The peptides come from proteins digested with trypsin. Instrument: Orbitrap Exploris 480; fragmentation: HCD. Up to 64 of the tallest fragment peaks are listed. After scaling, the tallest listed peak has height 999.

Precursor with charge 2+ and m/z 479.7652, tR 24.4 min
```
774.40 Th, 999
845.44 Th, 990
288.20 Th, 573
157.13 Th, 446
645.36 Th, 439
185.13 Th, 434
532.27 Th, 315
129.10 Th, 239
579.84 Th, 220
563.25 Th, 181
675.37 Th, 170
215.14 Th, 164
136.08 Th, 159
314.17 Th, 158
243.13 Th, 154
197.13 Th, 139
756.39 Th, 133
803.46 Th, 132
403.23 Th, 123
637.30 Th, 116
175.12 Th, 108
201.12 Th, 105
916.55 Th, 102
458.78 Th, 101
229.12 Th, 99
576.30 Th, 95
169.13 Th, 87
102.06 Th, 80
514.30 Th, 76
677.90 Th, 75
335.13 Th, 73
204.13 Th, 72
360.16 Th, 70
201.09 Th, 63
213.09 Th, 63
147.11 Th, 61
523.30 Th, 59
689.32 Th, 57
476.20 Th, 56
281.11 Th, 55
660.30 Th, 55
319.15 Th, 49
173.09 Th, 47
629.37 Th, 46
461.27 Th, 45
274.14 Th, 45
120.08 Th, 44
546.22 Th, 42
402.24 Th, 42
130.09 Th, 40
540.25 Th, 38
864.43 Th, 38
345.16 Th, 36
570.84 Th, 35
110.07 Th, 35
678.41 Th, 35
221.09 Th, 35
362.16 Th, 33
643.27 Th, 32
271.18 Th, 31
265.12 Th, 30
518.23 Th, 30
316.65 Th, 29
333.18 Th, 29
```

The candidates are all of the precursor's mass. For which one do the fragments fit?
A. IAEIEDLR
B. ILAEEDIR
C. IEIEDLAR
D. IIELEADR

A
Per candidate, the matched b and y ions number 9 for A, 5 for B, 3 for C and 2 for D.

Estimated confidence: almost certain
Matched peaks:
102.06 immonium E
157.13 a2
173.09 AE-CO internal
175.12 y1
185.13 b2
201.09 AE internal
201.12 DL-CO internal
215.14 EI-CO internal
229.12 DL internal
243.13 EI internal
271.18 y2-NH3
288.20 y2
314.17 b3
403.23 y3
532.27 y4
645.36 y5
756.39 y6-H2O
774.40 y6
845.44 y7